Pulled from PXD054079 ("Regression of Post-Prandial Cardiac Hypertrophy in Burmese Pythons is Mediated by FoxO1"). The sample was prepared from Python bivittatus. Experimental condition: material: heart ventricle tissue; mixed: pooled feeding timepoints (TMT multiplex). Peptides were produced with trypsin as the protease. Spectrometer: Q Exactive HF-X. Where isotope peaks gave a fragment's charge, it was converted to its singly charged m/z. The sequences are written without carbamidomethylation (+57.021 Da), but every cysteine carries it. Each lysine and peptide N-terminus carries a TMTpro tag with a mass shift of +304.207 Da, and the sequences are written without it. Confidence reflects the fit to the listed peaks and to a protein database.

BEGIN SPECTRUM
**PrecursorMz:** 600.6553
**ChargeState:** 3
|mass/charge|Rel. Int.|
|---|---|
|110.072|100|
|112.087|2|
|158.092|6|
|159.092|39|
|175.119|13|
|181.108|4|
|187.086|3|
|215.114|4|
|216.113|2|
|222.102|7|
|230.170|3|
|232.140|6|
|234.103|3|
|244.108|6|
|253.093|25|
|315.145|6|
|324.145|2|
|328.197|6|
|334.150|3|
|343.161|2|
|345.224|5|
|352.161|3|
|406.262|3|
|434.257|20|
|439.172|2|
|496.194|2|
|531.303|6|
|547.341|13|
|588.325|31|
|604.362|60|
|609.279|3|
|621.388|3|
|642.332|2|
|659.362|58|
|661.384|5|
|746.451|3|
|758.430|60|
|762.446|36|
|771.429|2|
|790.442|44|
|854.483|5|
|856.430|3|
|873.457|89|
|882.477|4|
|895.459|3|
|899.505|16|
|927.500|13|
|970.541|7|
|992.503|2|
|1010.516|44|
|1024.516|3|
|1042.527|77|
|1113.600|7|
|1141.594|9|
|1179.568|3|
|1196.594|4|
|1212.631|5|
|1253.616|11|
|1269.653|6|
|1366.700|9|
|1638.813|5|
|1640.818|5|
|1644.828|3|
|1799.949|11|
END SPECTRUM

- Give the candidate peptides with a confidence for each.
  ELGWHDVAGWLGR (0.99)

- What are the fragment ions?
  imm(H)	110.072
imm(R-NH3)	112.087
y1-NH3	158.092
imm(W)	159.092
y1	175.119
y2-NH3	215.114
int GW-CO	216.113
y2	232.140
int GW	244.108
int HD	253.093
int AGW	315.145
int WH	324.145
y3-NH3	328.197
int DVAG	343.161
y3	345.224
int HDV	352.161
a1	406.262
b1	434.257
int WHD	439.172
int GWHD	496.194
y4	531.303
b2	547.341
y5	588.325
b3	604.362
y6-NH3	642.332
y6	659.362
y7	758.430
a4	762.446
b4	790.442
y8-NH3	856.430
y8	873.457
a5	899.505
b5	927.500
y9-H2O	992.503
y9	1010.516
b6-H2O	1024.516
b6	1042.527
a7	1113.600
b7	1141.594
y10-NH3	1179.568
y10	1196.594
b8	1212.631
y11	1253.616
b9	1269.653
y12	1366.700
prec	1799.949

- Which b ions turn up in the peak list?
  b1, b2, b3, b4, b5, b6, b7, b8 and b9.

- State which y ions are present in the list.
  y1, y2, y3, y4, y5, y6, y7, y8, y9, y10, y11 and y12.

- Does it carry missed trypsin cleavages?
  Zero.

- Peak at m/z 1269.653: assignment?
  At m/z 1269.653: b9, corresponding to the first 9 residues (ELGWHDVAG), charge 1+.